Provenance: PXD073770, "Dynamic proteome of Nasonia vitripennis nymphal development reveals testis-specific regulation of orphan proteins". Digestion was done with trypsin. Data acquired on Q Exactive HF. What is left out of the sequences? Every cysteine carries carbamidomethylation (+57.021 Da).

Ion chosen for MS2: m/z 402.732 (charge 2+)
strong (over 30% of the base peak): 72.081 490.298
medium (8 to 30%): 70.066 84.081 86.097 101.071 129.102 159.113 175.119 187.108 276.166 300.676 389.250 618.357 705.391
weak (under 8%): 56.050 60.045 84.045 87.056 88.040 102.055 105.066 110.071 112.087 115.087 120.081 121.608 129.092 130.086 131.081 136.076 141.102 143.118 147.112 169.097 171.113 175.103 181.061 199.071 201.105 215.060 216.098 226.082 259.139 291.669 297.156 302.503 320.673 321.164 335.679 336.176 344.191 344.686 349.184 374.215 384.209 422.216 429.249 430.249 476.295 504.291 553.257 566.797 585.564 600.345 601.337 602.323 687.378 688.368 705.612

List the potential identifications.
- VSQTITR [0.99]

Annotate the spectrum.
S immonium (60.045); V immonium (72.081); Q-NH3 immonium (84.045); L/I immonium (86.097); Q immonium (101.071); R-NH3 immonium (112.087); a2 (159.113); b2-H2O (169.097); y1 (175.119); b2 (187.108); internal-SQ (216.098); y2-NH3 (259.139); y2 (276.166); b3-H2O (297.156); y5-H2O 2+ (300.676); y6-H2O 2+ (344.191); y6-NH3 2+ (344.686); y3 (389.250); y4 (490.298); y5-H2O (600.345); y5 (618.357); y6-H2O (687.378); y6-NH3 (688.368); y6 (705.391)

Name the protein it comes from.
Transcriptional activator protein Pur-beta (100117729, A0A7M7H5A8), residues 148 to 154.

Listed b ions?
b2.

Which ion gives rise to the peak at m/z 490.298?
m/z 490.298 is assigned as y4, that is, the last 4 residues (TITR), charge 1+.

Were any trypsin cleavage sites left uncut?
No missed sites.